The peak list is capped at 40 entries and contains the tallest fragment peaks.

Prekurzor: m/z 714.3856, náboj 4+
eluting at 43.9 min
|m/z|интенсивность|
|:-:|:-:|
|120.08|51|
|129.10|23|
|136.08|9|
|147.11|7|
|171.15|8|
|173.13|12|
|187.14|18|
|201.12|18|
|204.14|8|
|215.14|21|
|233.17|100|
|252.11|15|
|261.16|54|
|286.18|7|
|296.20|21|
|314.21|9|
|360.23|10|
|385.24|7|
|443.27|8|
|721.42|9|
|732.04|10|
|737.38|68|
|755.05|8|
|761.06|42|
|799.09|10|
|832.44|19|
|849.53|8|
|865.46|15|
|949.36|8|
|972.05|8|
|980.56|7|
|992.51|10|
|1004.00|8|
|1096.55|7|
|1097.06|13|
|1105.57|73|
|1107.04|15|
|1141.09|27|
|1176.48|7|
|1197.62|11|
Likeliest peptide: FIVTIAPENEKEFENLMKEFKIGK, 0.99
PTMs: none
Monoisotopic mass: 2853.4987 Da
Intensity explained: 88%
Backbone bonds with an ion: 12 of 23
Protein match: Phosphoribosylformylglycinamidine synthase subunit PurL (purL, Q6M0T9)
Residues: 929-952
Precursor neutral mass: 2853.513 Da
Residues the ladder does not order: F1-I2, P7-E8, N9-L16, F20-I22
Explained peaks:
120.08,immonium F
129.10,y1-18
147.11,y1
173.13,int(VT-28)
187.14,int(TI-28)
201.12,int(VT)
204.14,y2
215.14,int(TI)
233.17,a2
261.16,b2
286.18,int(TIA)
296.20,int(IVT-18)
314.21,int(IVT)
360.23,b3
385.24,int(VTIA)
443.27,b4-18
721.42,y6
737.38,y18^3
755.05,b19^3
761.06,y19^3
832.44,y21^3
849.53,y7
865.46,y22^3
980.56,y8
992.51,y16^2
1096.55,b10-18
1097.06,y18-17^2
1105.57,y18^2
1141.09,y19^2
1197.62,y20^2

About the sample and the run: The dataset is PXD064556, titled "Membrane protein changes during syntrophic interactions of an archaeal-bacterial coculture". The study's record names Nitratidesulfovibrio vulgaris str. Hildenborough and Methanococcus maripaludis S2. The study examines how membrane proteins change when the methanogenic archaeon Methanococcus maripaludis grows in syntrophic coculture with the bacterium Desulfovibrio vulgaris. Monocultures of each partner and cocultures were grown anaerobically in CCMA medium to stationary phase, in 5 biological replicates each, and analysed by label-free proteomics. Sample details: treatment: monoculture; material: whole cells; medium: CCMA medium, anaerobic, 37 °C; time: stationary phase. The protease used was trypsin. For these measurements the instrument was Orbitrap Exploris 480 and fragmentation was done by HCD.